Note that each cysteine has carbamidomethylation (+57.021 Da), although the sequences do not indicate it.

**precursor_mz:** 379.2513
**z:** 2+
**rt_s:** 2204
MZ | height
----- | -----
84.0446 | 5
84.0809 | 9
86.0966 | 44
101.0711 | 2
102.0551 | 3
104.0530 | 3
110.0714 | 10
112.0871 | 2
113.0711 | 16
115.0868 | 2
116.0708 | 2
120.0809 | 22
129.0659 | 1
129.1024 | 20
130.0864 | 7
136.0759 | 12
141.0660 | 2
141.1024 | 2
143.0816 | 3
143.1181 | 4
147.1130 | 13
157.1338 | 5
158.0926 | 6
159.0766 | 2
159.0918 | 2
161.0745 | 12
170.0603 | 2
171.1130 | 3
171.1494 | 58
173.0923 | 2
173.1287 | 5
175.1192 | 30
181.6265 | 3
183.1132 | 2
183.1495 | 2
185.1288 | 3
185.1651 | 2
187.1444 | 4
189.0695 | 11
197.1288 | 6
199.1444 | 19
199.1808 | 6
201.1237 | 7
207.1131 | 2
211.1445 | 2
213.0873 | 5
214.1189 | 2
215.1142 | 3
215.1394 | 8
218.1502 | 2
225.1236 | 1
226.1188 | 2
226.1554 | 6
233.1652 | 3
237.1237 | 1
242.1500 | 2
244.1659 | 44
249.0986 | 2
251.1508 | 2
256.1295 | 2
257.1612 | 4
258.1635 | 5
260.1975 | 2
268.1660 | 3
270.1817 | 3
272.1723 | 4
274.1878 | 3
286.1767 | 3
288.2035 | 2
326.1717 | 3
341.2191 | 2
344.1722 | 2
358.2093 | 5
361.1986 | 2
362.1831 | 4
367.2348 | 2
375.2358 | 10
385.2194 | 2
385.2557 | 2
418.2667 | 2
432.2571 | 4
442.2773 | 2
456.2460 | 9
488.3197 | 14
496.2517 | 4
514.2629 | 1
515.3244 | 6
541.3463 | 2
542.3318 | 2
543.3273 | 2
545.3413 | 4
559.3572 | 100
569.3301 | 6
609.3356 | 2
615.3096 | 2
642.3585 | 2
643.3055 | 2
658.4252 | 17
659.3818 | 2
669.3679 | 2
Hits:
- VVALTVR (0.99)
Modifications: none
Calculated mass: 756.4858 Da
Bonds covered: 6 of 6
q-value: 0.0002
From protein: Small ribosomal subunit protein uS15m (Mrps15, A0A9J7GMX5)
Residues: 154-160
Measured neutral mass: 756.488 Da
What each peak is:
ion	m/z
y1+	175.1192
y2+	274.1878
y3+	375.2358
y4+	488.3197
y5+	559.3572
y6+	658.4252
b2+	199.1444
b3+	270.1817
y1-NH3+	158.0926
y2-NH3+	257.1612
y3-NH3+	358.2093
y5-H2O+	541.3463
y5-NH3+	542.3318
a2+	171.1494
VA-CO internal	143.1181
AL-CO internal	157.1338
VA internal	171.1130
TV-CO internal	173.1287
TV-H2O internal	183.1132
AL internal	185.1288
LT-CO internal	187.1444
LT-H2O internal	197.1288
TV internal	201.1237
LT internal	215.1394
ALT-H2O internal	268.1660
ALT internal	286.1767
imm. L/I	86.0966
imm. R-NH3	112.0871

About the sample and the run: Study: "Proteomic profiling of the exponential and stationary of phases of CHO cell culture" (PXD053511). The origin of the sample is Cricetulus griseus. Cells treated briefly with cycloheximide, pelleted, RIPA lysis with sonication, semi-automated SP3 tryptic digestion; nano-LC C18 (50 cm PepMap) 140 min gradient, Orbitrap Eclipse positive-mode DDA with HCD, Orbitrap MS2. Sample conditions: strain: CHO-K1GS (non-antibody producing); material: cell pellet; medium: CD FortiCHO with 4 mM L-glutamine; treatment: cycloheximide before harvest; dose: 100 µg/ml for 5 min; time: 96 h (exponential phase). Digest: trypsin. Spectra were recorded on Orbitrap Eclipse using HCD fragmentation.